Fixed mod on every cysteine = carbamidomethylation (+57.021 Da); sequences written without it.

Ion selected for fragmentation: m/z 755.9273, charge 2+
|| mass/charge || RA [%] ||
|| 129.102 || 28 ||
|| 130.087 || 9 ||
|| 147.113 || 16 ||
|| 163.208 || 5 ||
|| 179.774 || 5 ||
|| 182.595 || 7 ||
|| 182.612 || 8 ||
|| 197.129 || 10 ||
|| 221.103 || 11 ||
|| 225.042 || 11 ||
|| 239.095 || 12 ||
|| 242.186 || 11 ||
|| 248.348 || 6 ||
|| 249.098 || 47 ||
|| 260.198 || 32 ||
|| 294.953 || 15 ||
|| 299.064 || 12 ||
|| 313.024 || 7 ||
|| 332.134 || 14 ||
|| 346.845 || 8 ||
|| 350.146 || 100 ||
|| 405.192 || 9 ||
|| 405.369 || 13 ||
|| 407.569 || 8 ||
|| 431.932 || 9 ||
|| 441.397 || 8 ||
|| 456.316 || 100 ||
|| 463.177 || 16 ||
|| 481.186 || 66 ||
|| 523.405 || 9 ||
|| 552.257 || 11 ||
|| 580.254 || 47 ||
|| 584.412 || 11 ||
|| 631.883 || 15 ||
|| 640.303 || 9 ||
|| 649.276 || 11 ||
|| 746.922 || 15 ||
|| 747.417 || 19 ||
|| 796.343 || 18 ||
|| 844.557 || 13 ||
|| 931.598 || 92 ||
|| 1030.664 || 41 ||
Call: [-17.0265]-QHTMVSFLKPVLK, 99%
PTMs: cyclisation to pyroglutamate on the N-terminus; Elemental formula: C71H115N17O17S; Precursor error: +1.5 ppm; Matched intensity: 82%; Cleavages seen: 9 of 12; Protein: Gamma-tubulin complex component 5 (TUBGCP5, Q96RT8); Protein positions: 545-557; Order not fixed by the main ion series: Q1-H2, F7-L8, P10-V11
Ion assignments: 147.113: y1 | 260.198: y2 | 456.316: y4 | 584.412: y5 | 844.557: y7 | 931.598: y8 | 1030.664: y9 | 631.883: y11^2 | 249.098: b2 | 350.146: b3 | 481.186: b4 | 580.254: b5 | 129.102: y1-H2O | 130.087: y1-NH3 | 242.186: y2-H2O | 332.134: b3-H2O | 463.177: b4-H2O | 649.276: b6-H2O | 796.343: b7-H2O | 221.103: a2 | 552.257: a5 | 746.922: precursor-H2O^2 | 747.417: precursor-NH3^2 | 197.129: internal PV

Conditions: The sample was prepared from Homo sapiens. The digesting enzyme was trypsin. Fragmentation mode: HCD.